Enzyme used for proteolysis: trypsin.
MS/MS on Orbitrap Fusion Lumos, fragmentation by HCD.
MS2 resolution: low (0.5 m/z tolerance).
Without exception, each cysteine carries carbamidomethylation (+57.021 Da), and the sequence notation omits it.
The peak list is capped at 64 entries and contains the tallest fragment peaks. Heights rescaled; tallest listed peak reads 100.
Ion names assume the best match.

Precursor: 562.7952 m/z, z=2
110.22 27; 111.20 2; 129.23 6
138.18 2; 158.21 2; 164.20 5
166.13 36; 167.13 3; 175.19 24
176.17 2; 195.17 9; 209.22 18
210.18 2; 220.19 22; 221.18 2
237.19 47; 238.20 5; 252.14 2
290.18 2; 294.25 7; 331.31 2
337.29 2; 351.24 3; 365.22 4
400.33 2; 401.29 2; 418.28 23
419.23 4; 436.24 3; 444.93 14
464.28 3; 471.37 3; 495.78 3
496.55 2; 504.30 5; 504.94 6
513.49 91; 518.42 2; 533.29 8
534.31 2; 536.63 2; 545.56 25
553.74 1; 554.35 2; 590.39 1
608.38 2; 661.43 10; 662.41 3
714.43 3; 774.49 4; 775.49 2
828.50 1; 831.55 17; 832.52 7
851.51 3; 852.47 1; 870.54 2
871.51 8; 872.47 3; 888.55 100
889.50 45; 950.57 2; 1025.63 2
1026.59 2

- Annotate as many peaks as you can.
  175.19 (y1 +R) | 290.18 (y2 +D) | 418.28 (y3 +Q) | 533.29 (y4 +D) | 661.43 (y5 +K) | 774.49 (y6 +L) | 831.55 (y7 +G) | 888.55 (y8 +G) | 444.93 (y8++) | 1025.63 (y9 +H) | 513.49 (y9++) | 237.19 (b2 +VH) | 294.25 (b3 +G) | 351.24 (b4 +G) | 464.28 (b5 +L) | 950.57 (b9) | 401.29 (y3-NH3) | 870.54 (y8-H2O) | 871.51 (y8-NH3) | 220.19 (b2-NH3) | 209.22 (a2) | 110.22 (imm(H)) | 419.23 (y3 isotope) | 534.31 (y4 isotope) | 662.41 (y5 isotope) | 775.49 (y6 isotope) | 832.52 (y7 isotope) | 872.47 (y8-NH3 isotope) | 889.50 (y8 isotope) | 1026.59 (y9 isotope)

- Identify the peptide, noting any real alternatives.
  VHGGLKDQDR, probability 99%

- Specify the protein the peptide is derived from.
  NADH dehydrogenase [ubiquinone] flavoprotein 1, mitochondrial (Tb05.29K2.470, Q57VW8), residues 31 to 40 (shared; other genes: 1).

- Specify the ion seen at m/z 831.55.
  Peak at m/z 831.55, assigned y7: the last 7 residues (GLKDQDR), charge 1+.